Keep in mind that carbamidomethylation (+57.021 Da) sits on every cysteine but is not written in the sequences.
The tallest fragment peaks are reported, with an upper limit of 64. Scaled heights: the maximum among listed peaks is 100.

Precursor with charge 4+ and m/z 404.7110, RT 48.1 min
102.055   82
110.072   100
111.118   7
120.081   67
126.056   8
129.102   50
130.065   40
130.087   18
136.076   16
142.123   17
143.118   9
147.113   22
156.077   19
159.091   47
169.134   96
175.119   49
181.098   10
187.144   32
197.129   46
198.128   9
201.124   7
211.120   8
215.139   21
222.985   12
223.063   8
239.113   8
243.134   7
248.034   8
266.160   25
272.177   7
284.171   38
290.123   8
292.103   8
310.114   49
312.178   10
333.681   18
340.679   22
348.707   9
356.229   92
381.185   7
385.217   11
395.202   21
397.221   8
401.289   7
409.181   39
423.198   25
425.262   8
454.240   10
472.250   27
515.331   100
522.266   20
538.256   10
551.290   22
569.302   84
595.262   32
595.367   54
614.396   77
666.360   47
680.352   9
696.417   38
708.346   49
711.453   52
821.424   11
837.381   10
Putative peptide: LGDHVWLEPPSTHK
Reliability: confident, 99%
Mods: none
Chemical formula: C74H110N20O21
Intensity explained: 44%
Bond coverage: 10 of 13
Species: Homo sapiens
Precursor neutral mass: 1614.815 Da
Fragment annotation: 102.055: imm E | 110.072: imm H | 129.102: y1-H2O | 130.087: y1-NH3 | 143.118: a2 | 147.113: y1 | 159.091: imm W | 266.160: y2-H2O | 284.171: y2 | 310.114: int. GDH | 333.681: y6(2+) | 385.217: y3 | 395.202: a4 | 409.181: int. GDHV | 423.198: b4 | 454.240: y4-H2O | 472.250: y4 | 522.266: b5 | 551.290: y5-H2O | 569.302: y5 | 666.360: y6 | 680.352: a6 | 708.346: b6 | 821.424: b7

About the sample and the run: The sample was obtained from Homo sapiens. The sample: material: colon tissue; method: LC-MS/MS, Q Exactive HF. The peptides come from proteins digested with trypsin. The fragmentation method was HCD.